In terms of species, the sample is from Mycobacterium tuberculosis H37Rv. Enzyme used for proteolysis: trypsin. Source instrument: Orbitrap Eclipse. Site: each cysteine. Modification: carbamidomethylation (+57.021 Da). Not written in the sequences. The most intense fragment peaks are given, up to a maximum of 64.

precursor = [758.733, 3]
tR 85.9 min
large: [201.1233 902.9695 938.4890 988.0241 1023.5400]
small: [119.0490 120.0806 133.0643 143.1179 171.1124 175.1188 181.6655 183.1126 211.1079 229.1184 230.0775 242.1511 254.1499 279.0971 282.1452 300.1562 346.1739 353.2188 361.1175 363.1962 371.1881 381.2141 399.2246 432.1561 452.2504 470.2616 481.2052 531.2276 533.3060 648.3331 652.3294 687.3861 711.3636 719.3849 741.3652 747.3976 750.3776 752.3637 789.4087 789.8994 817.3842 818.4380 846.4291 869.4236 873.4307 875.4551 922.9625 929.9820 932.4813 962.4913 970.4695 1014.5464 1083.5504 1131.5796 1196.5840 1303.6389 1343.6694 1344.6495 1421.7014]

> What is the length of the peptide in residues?
22 residues in total.

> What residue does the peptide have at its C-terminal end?
The residue is arginine (R).

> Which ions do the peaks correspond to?
m/z 938.4890: y18^2+
m/z 1023.5400: y20^2+
m/z 902.9695: y17^2+
m/z 988.0241: y19^2+
m/z 201.1233: a2
m/z 846.4291: y16^2+
m/z 533.3060: y5
m/z 300.1562: b3
m/z 229.1184: b2
m/z 648.3331: y6
m/z 282.1452: b3-H2O
m/z 962.4913: y10
m/z 381.2141: b4-H2O
m/z 875.4551: y9
m/z 747.3976: y7
m/z 929.9820: y18-NH3^2+
m/z 211.1079: b2-H2O
m/z 175.1188: y1
m/z 399.2246: b4
m/z 143.1179: int(VA-CO)
m/z 452.2504: b5-H2O
m/z 789.4087: y15^2+
m/z 1421.7014: y14
m/z 120.0806: Imm-F
m/z 470.2616: b5
m/z 1196.5840: y12
m/z 363.1962: y3
m/z 242.1511: int(AVA)
m/z 346.1739: y3-NH3
m/z 1014.5464: y20-H2O^2+
m/z 171.1124: int(VA)
m/z 818.4380: y8

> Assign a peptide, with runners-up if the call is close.
EVAVAINRPQSFSGAVDAVTSR, confident, 99%
Probably mixed in: NDMAVLEAEGYITQPHTSSGR, charge 3, m/z 759.36; its peaks: b2 230.0775, b3 361.1175, b4 432.1561, b5 531.2276, y7 741.3652, y8 869.4236, y9 970.4695, y10 1083.5504, y12 1303.6389